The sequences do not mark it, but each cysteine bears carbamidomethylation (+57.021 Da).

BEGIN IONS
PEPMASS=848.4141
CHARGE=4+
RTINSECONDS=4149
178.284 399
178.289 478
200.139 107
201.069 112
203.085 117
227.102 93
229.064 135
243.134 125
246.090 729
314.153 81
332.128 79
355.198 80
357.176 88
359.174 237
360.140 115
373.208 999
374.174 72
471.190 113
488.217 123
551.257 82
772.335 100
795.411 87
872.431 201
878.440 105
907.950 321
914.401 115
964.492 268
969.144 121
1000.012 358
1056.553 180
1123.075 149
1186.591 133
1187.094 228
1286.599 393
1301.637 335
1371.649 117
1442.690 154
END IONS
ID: MNLEMAVTEEMLAIAVETKPHFCCLVPEK
Confidence: 90%
Calculated mass: 3389.6202 Da
Error: +2.1 ppm
Matched intensity: 73%
Bond coverage: 12 of 28
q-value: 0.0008
Source protein: Pyridoxine 5'-phosphate synthase (pdxJ, P0A795)
Residues: 69-97
Species: Escherichia coli
Order not shown by the fragments: M1-N2, M5-V7, T8-E9, E10-M11, V16-K19, P20-V26, P27-K29
Fragment matches:
203.085	internal-MA
227.102	internal-PE
229.064	b2-NH3
243.134	internal-LE
246.090	b2
332.128	internal-EMA
355.198	y3-H2O
357.176	internal-NLE
359.174	b3
360.140	internal-TEE
373.208	y3
374.174	internal-LEM
471.190	b4-NH3
488.217	b4
772.335	b7-NH3
872.431	y14++
907.950	y15++
964.492	y16++
1000.012	y17++
1056.553	y18++
1186.591	y20++
1187.094	y20++ 13C
1286.599	y10
1301.637	y22++

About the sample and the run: Sample species: Escherichia coli. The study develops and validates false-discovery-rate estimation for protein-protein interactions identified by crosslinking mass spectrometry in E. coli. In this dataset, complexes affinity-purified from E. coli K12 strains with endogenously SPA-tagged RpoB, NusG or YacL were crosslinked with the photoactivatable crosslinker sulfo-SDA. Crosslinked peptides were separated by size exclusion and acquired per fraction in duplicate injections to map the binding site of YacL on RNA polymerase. Conditions of this sample: run type: fraction series; strain: K12; material: affinity pull-down eluate from cell lysate; genotype: SPA-tagged nusG; treatment: anti-FLAG pull-down, bait NusG; extract: sulfo-SDA crosslinked tryptic peptides, peptide size exclusion fraction; fraction: SEC fraction 05. Protein cleavage by trypsin. MS instrument: Orbitrap Fusion Lumos.